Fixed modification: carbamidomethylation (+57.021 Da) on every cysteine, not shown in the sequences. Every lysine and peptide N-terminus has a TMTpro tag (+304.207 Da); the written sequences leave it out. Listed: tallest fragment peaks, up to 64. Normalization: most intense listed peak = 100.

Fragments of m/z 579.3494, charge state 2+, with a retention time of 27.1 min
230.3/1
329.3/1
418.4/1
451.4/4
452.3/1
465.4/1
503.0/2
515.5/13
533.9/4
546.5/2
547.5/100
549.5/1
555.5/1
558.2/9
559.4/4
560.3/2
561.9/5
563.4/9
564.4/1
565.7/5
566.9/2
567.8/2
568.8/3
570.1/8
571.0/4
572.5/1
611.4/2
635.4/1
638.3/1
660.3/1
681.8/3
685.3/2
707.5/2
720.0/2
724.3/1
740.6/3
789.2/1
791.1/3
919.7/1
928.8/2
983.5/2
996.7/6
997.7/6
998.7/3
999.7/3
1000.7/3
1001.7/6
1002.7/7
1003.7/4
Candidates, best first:
1) ELEIPPR | 65%
Neutral mass: 1156.684 Da
Labelled peaks:
* 547.5 = b(2)
* 707.5 = y(6)-NH3
* 983.5 = b(6)

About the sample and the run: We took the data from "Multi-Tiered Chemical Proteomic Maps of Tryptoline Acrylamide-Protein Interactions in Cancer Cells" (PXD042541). Sample: Homo sapiens. Conditions of this sample: strain: Ramos; material: cells. The protease here was trypsin. Fragmented by CID. MS2 resolution: low (0.5 m/z tolerance).